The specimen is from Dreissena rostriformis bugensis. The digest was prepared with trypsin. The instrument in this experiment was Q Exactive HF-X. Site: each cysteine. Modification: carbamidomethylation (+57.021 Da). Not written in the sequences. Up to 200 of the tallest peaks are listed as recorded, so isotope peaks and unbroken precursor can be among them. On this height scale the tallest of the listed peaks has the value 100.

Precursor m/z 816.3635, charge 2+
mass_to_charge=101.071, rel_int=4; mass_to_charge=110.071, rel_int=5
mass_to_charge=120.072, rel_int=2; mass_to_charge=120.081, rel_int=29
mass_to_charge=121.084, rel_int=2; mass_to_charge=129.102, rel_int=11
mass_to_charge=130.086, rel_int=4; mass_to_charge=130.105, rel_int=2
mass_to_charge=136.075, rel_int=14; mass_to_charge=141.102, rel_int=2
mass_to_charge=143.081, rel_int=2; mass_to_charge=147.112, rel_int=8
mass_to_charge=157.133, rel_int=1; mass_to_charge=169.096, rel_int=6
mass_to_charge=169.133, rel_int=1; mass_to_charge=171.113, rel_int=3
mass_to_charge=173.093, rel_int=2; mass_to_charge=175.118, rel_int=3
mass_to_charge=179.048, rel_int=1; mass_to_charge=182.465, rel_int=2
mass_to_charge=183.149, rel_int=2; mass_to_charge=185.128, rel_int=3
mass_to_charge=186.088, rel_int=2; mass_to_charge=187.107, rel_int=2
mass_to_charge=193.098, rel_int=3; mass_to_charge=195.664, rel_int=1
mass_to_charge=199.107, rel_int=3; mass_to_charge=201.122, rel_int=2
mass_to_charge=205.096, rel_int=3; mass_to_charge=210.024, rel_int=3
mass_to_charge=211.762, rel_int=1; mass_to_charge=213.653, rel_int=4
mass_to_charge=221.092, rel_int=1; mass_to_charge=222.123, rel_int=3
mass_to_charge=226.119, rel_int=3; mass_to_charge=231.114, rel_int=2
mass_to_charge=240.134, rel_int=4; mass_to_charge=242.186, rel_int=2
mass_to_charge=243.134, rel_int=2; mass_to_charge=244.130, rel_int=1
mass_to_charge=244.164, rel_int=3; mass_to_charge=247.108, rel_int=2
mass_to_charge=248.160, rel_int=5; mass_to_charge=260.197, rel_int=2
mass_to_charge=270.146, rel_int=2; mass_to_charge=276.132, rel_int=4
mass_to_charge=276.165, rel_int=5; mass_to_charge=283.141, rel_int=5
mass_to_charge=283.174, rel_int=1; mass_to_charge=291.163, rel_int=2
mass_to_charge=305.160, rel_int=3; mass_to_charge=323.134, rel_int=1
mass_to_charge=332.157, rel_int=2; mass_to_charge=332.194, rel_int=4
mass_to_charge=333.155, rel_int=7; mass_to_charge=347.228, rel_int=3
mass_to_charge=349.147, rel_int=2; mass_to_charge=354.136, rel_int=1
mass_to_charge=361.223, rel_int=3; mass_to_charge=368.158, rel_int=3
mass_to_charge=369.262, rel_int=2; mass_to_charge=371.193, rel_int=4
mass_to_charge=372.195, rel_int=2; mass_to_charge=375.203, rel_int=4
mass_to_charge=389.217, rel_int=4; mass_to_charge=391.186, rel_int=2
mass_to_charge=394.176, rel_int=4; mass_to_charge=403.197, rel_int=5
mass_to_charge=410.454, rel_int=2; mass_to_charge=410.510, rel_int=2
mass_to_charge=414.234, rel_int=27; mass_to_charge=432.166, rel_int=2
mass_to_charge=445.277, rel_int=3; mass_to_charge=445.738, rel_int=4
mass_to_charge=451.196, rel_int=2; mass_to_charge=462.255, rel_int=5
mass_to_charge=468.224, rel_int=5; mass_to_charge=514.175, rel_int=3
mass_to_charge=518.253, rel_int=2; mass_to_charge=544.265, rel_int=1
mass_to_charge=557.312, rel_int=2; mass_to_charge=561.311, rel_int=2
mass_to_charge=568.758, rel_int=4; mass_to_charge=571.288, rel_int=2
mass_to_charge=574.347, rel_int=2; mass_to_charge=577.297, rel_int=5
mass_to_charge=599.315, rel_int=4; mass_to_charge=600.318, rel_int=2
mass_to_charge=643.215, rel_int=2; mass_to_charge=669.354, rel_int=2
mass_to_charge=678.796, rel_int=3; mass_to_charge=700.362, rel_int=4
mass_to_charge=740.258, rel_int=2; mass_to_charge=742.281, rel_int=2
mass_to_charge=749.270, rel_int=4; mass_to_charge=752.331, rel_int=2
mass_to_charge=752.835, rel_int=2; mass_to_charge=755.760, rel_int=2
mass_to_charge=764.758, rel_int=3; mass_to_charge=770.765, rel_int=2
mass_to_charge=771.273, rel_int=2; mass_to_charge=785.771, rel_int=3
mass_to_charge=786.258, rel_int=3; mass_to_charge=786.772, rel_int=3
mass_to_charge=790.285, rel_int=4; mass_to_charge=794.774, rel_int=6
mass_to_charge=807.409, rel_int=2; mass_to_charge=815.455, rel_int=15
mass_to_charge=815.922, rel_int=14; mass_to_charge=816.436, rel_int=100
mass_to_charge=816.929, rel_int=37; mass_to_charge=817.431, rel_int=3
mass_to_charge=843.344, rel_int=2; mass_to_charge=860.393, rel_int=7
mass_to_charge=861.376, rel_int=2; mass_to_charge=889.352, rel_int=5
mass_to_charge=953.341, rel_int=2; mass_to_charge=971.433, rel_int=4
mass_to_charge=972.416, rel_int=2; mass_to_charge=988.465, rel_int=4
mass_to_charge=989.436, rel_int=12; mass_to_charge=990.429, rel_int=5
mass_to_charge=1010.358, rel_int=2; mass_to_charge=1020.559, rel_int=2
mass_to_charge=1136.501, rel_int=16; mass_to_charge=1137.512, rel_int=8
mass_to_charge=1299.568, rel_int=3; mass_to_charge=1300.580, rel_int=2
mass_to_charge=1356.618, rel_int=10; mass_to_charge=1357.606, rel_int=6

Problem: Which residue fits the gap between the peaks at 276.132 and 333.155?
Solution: A difference of 57.023 is observed; it matches glycine (G), residue mass 57.021.

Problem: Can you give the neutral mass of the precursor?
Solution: Neutral mass: 1630.712 Da; formula: (m/z − 1.00728) × 2.

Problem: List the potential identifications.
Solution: {"GAFGYFECTHDVTK": "very high"}

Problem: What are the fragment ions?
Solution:
101.071	a_2
110.071	Imm-H
120.081	Imm-F
121.084	Imm-F isotope
129.102	y_1-H2O
130.086	y_1-NH3
130.105	y_1-H2O isotope
136.075	Imm-Y
147.112	y_1
248.160	y_2
276.132	b_3
305.160	a_4
333.155	b_4
347.228	y_3
368.158	internal FGY
462.255	y_4
568.758	y_9 2+
599.315	y_5
600.318	y_5 isotope
678.796	y_11 2+
700.362	y_6
752.331	y_12 2+
752.835	y_12 2+ isotope
860.393	y_7
972.416	y_8-NH3
989.436	y_8
1136.501	y_9
1137.512	y_9 isotope
1299.568	y_10
1300.580	y_10 isotope

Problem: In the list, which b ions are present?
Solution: b3 and b4.